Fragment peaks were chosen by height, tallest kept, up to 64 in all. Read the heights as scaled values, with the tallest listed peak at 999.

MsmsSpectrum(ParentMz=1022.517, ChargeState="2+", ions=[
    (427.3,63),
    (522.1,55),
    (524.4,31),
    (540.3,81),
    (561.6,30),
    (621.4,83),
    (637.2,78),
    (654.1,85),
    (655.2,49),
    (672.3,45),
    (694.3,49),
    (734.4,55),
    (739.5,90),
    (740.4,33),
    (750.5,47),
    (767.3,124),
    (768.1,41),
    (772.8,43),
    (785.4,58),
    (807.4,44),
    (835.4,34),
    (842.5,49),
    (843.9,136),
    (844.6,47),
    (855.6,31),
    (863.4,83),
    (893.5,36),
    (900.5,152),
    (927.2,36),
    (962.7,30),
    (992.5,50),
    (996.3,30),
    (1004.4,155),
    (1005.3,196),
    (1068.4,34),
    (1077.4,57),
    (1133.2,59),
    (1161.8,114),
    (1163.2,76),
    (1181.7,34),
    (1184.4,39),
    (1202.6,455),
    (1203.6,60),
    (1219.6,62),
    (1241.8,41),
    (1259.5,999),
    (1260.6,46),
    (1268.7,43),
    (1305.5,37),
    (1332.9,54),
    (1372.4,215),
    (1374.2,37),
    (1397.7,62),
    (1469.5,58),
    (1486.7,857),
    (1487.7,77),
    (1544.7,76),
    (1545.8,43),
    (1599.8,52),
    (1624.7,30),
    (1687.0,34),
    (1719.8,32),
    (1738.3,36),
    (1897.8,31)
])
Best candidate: EDISINLGPLEELSNLC(+57.02)K, 99%
PTMs: carbamidomethylation on C17; Formula: C87H146N22O32S; Calculated monoisotopic mass: 2043.0194 Da; Bonds covered: 12 of 17; Protein: Urease accessory protein G (UREG, Q6AUF3); Residues the ladder does not order: E1-D2, P9-L10, S14-N15, L16-K18
Annotation: {"621.4": "y5", "734.4": "y6", "863.4": "y7", "992.5": "y8", "1202.6": "y10", "1259.5": "y11", "1486.7": "y13", "1599.8": "y14", "1687.0": "y15", "843.9": "y15(2+)", "900.5": "y16(2+)", "672.3": "b6", "785.4": "b7", "842.5": "b8", "1624.7": "b15", "427.3": "b4-18", "540.3": "b5-18", "767.3": "b7-18", "1719.8": "b16-18", "1203.6": "y10 13C", "1260.6": "y11 13C", "1487.7": "y13 13C"}

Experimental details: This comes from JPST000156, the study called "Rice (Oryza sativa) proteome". This one is from Oryza sativa. Sample conditions: material: undifferentiated cultured cells; extract: tryptic digest. Digestion: trypsin. Note that the instrument was LTQ Orbitrap. Expect fragment mass errors of up to 0.5 m/z.